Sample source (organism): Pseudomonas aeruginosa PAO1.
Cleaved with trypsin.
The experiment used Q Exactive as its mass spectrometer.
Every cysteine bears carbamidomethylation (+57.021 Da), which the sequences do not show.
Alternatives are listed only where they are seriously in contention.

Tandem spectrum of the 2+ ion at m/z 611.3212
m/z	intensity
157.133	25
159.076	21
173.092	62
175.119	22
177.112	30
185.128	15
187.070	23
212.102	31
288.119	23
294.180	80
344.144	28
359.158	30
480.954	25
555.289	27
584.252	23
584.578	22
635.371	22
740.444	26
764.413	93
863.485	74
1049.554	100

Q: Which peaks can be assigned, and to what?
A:
  159.076 TG internal
  173.092 b2
  187.070 GE internal
  212.102 b3-H2O
  288.119 TGE internal
  294.180 y2
  344.144 VED internal
  359.158 b4
  635.371 y5
  764.413 y6
  863.485 y7
  1049.554 y9

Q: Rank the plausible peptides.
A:
  ATGEVEDLLFK - 0.99